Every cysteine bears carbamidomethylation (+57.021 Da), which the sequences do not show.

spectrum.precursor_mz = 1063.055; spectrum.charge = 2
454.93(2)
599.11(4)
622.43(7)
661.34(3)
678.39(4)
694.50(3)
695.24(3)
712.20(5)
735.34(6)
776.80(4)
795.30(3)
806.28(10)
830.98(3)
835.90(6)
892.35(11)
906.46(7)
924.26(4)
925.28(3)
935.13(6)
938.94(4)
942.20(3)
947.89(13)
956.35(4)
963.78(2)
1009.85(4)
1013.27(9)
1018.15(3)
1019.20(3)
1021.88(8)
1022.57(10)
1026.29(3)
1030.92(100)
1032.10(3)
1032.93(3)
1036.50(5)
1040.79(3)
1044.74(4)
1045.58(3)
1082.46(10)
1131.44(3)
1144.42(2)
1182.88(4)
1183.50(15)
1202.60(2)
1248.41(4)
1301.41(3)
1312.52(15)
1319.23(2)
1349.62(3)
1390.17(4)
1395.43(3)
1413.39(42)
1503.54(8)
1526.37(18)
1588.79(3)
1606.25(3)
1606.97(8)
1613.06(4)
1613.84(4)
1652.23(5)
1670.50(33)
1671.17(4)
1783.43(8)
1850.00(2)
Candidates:
1. VNQIGSLTETFEAIEM(ox)AKK (0.99)
PTMs: oxidation on M16; Protein: Enolase (eno, A0A2T5IN80); Taxon: Trichococcus patagoniensis; Precursor neutral mass: 2124.095 Da
Marked peaks: 454.93: b4; 599.11: b6; 695.24: b7-NH3; 712.20: b7; 735.34: y6; 795.30: b8-H2O; 806.28: y7; 835.90: y15++; 892.35: y16++; 924.26: b9-H2O; 935.13: y8; 942.20: b9; 947.89: y17-H2O++ or y17-NH3++; 956.35: y17++; 1013.27: y18++; 1026.29: b10-NH3; 1082.46: y9; 1183.50: y10; 1301.41: b12-H2O; 1312.52: y11; 1395.43: y12-H2O; 1413.39: y12; 1503.54: b14; 1526.37: y13; 1670.50: y15; 1783.43: y16

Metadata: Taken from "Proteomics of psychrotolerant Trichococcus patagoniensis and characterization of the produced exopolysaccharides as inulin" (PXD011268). Origin (species): Trichococcus patagoniensis. Recorded for this sample: strain: DSM 18806T; material: cells; treatment: growth at 30 °C; extract: French press lysate, in-gel tryptic digest; fraction: gel slice b. Protease for the digest: trypsin. Instrument and fragmentation method: LTQ Orbitrap, CID. Low-resolution MS/MS; allow 0.5 m/z on fragment masses.